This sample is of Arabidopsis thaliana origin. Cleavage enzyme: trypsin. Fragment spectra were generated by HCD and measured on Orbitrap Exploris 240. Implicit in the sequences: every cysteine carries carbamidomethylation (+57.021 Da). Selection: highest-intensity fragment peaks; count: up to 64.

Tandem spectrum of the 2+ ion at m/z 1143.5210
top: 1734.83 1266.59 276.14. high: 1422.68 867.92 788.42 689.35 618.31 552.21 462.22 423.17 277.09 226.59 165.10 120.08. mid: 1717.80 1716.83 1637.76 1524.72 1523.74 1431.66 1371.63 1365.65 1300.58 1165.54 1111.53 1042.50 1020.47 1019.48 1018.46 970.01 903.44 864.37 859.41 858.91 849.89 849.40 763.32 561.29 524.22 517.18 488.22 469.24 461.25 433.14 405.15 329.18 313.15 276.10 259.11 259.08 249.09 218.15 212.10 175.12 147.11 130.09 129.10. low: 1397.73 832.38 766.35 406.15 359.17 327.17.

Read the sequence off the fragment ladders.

The precursor m/z of 1143.5210 at charge 2+ translates to a neutral mass of 2285.027 Da.

Start at 19.018 (water plus a proton) and follow the y series from the C-terminus:
y1 147.11: +128.09 = K
y2 218.15: +71.04 = A
y4 462.22: +244.07 = a gap that fits D + E, or M(+15.99) + P (order open)
y5 561.29: +99.07 = V
y6 618.31: +57.02 = G
y7 689.35: +71.04 = A
y8 788.42: +99.07 = V
y9 903.44: +115.02 = D
y10 1018.46: +115.02 = D
y11 1165.54: +147.08 = F
y12 1266.59: +101.05 = T
y13 1365.65: +99.06 = V
y14 1422.68: +57.03 = G
y15 1523.74: +101.06 = T
y17 1734.83: +211.09 = a gap that fits N + P (order open)
Taking the last y ion from MH+ leaves 551.20 = residues not identified by this step

Take a proton (1.007) as the start and read the b series from the N-terminus:
b2 276.14: +275.13 = a gap that fits F + Q, or K + M(+15.99) (order open)
b3 423.17: +147.03 = M(+15.99)
b4 552.21: +129.04 = E
b? 864.37: +312.16 = residues not identified by this step

These steps get as far as [275.13]M(+15.99)E[211.09]TGVTFDDVAGV[244.07]AK, leaving the gaps open.

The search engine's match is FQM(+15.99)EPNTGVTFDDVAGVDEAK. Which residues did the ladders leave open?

275.13 Da is FQ, whose residues add up to 275.127.
211.09 Da is PN, whose residues add up to 211.096.
244.07 Da is DE, whose residues add up to 244.070.
Its calculated mass is 2285.016 Da, and the precursor gives 2285.027.

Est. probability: 99%
Peak annotations: immonium F at 120.08 | y1-H2O at 129.10 | y1-NH3 at 130.09 | y1 at 147.11 | PN internal at 212.10 | y2 at 218.15 | M(+15.99)E-CO internal at 249.09 | M(+15.99)E-H2O internal at 259.08 | b2-NH3 at 259.11 | QM(+15.99) internal at 276.10 | b2 at 276.14 | M(+15.99)E internal at 277.09 | PNT internal at 313.15 | y3-H2O at 329.18 | b3-CH4SO at 359.17 | QM(+15.99)E internal at 405.15 | b3-NH3 at 406.15 | b3 at 423.17 | y4 at 462.22 | PNTGV internal at 469.24 | b4-CH4SO at 488.22 | a4 at 524.22 | b4 at 552.21 | y5 at 561.29 | y6 at 618.31 | y7 at 689.35 | y8 at 788.42 | y17-H2O²⁺ at 858.91 | y17-NH3²⁺ at 859.41 | b7 at 864.37 | y17²⁺ at 867.92 | y9 at 903.44 | y10 at 1018.46 | y11 at 1165.54 | y12 at 1266.59 | y13 at 1365.65 | y14 at 1422.68 | y15 at 1523.74 | y16 at 1637.76 | y17-H2O at 1716.83 | y17-NH3 at 1717.80 | y17 at 1734.83